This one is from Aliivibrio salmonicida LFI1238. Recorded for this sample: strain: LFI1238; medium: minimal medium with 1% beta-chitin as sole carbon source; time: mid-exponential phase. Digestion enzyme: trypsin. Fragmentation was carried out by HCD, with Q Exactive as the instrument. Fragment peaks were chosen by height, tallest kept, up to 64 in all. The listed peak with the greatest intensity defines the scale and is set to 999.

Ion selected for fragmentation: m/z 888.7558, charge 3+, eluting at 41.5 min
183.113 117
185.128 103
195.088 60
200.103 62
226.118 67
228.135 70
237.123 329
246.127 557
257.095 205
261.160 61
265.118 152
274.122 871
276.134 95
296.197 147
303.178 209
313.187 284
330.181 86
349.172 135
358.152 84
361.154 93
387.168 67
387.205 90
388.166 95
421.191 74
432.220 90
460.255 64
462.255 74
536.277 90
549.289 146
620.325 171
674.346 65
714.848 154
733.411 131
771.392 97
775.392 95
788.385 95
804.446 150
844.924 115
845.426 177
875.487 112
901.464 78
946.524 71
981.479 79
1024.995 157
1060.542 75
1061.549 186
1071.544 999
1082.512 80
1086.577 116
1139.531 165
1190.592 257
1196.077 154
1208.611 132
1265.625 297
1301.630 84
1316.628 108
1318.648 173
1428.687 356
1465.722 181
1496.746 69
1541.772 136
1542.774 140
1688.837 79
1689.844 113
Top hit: LC[Carbamidomethyl]LNDSC[Carbamidomethyl]LFIYGHPQATLEEQR (99%)
Chemical formula: C115H178N32O37S2
Calculated monoisotopic mass: 2663.2472 Da
Matched intensity: 64%
Source protein: Succinylglutamate desuccinylase (astE, B6EN05)
Location: 79-100
Species: Aliivibrio salmonicida
What each peak is: {"195.088": "GH internal", "200.103": "QA internal", "226.118": "PQ internal", "228.135": "LN internal", "246.127": "a_2", "261.160": "LF internal", "274.122": "b_2", "303.178": "y_2", "358.152": "YGH internal", "361.154": "SC[Carbamidomethyl]L internal", "387.205": "b_3", "388.166": "C[Carbamidomethyl]LN internal", "421.191": "C[Carbamidomethyl]LF internal", "432.220": "y_3", "536.277": "y_9++", "674.346": "y_5", "714.848": "y_12++", "771.392": "y_13++", "775.392": "y_6", "844.924": "y_14++", "845.426": "y_14++ isotope", "901.464": "y_15++", "981.479": "y_16++", "1024.995": "y_17++", "1071.544": "y_9", "1082.512": "y_18++", "1139.531": "y_19++", "1190.592": "y_10-H2O", "1196.077": "y_20++", "1208.611": "y_10", "1265.625": "y_11", "1428.687": "y_12", "1541.772": "y_13", "1542.774": "y_13 isotope", "1688.837": "y_14", "1689.844": "y_14 isotope"}